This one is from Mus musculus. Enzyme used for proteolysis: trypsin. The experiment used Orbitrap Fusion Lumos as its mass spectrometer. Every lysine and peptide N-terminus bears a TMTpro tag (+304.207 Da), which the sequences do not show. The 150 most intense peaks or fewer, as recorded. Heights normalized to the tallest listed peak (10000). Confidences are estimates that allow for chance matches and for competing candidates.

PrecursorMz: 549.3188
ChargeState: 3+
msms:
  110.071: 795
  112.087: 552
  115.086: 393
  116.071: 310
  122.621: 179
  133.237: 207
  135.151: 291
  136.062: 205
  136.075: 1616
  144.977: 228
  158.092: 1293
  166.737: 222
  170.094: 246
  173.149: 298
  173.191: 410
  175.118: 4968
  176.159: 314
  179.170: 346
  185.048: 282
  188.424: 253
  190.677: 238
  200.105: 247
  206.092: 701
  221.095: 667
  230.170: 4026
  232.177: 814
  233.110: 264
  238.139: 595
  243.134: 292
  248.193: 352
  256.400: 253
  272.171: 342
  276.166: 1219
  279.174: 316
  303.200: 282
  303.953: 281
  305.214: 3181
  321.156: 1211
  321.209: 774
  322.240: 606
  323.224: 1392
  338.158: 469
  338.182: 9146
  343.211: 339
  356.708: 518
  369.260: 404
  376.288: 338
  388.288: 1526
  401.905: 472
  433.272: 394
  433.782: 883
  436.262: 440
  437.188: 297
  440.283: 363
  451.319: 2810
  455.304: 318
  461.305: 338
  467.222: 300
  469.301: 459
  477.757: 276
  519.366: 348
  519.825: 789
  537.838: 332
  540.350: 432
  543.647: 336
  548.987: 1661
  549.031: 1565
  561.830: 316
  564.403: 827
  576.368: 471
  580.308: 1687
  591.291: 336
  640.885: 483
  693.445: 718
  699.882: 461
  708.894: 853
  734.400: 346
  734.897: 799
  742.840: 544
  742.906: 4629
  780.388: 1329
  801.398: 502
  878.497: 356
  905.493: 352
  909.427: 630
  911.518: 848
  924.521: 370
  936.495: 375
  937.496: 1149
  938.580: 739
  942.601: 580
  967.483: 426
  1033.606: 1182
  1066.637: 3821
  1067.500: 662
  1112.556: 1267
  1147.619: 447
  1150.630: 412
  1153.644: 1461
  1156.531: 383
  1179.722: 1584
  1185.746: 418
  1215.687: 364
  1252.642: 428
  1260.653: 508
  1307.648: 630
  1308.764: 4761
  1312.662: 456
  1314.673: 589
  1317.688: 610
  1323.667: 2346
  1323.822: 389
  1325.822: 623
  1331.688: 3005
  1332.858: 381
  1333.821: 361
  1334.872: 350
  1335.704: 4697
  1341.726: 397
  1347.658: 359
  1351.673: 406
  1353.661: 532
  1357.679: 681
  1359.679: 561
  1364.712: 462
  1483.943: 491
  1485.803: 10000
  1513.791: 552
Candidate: KEAEIEYR [secure]
Mods: only the fixed ones | Precursor mass error: +0.8 ppm | Matched intensity: 31% | Neutral mass: 1644.935 Da | Order not fixed by the main ion series: none
Assignments:
* 175.118 = y_1
* 338.182 = y_2
* 467.222 = y_3
* 580.308 = y_4
* 780.388 = y_6
* 909.427 = y_7
* 369.260 = b_1 2+
* 433.782 = b_2 2+
* 469.301 = b_3 2+
* 1066.637 = b_4
* 1179.722 = b_5
* 1308.764 = b_6
* 158.092 = y_1-NH3
* 321.156 = y_2-NH3
* 543.647 = precursor-NH3 3+
* 112.087 = R-NH3 immonium
* 136.075 = Y immonium
* 305.214 = tag ion
* 135.151 = tag reporter